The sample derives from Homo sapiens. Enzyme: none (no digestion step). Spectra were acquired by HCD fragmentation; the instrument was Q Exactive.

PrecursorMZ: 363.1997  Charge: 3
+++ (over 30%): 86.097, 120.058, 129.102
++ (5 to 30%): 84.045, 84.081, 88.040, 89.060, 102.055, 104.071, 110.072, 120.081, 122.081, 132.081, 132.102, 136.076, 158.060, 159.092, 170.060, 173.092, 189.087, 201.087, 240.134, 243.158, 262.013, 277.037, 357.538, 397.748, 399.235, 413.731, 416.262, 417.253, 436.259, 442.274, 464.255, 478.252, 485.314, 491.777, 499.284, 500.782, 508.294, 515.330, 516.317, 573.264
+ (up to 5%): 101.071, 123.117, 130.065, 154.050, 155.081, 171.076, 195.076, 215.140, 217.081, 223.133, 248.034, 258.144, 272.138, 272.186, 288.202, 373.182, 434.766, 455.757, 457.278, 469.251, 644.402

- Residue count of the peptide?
  The peptide is 9 residues long.

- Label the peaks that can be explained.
  y1 +L (132.102); y2 +R (288.202); y3 +Q (416.262); y4 +V (515.330); y7++ +RAE (436.259); y8++ +E (500.782); b2 +SE (217.081); b3 +R (373.182); b5 +AE (573.264); y3-NH3 (399.235); y8-H2O++ (491.777); a2 (189.087); Imm-E-H2O (84.045); Imm-L/I (86.097); Imm-Q (101.071); Imm-E (102.055)

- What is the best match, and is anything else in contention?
  SERAEVQRL
Conf.: almost certain, 99%
Runners-up: none

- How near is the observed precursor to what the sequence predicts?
  Taking 363.2000 as the calculated m/z, the error equals -0.8 ppm.

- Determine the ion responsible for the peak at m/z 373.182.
  m/z: 373.182 | Ion: b3 | Description: the first 3 residues (SER), charge 1+